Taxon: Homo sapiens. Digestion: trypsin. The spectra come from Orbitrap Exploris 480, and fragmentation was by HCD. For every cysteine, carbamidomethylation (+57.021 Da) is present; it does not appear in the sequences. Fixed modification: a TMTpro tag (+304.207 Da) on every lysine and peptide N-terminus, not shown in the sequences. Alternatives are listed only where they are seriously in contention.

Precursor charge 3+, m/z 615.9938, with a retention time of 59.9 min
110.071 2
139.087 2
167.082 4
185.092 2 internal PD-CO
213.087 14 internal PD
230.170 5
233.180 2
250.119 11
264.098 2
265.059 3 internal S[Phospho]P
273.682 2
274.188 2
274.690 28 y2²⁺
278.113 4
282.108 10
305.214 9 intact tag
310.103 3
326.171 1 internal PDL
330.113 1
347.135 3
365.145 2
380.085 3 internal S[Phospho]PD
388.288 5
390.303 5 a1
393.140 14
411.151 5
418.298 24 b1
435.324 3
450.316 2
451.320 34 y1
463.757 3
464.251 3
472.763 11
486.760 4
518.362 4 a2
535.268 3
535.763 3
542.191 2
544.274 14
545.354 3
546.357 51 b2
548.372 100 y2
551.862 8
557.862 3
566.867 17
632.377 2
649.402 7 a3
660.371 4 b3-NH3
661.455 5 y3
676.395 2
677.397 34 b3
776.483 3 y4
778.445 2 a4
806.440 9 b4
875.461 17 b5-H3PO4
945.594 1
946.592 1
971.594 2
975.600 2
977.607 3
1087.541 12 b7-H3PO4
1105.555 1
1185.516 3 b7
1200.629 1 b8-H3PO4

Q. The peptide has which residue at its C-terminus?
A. Lysine, symbol K.

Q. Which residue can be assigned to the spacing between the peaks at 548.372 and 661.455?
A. Spacing 113.083 -> leucine or isoleucine (L/I), residue mass 113.084.

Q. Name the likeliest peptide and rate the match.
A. LQMES[Phospho]PDLPK (prob. 99%)

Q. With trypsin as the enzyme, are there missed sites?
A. None.

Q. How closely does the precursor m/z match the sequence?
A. The calculated value is m/z 615.9941, and the resulting error is -0.5 ppm.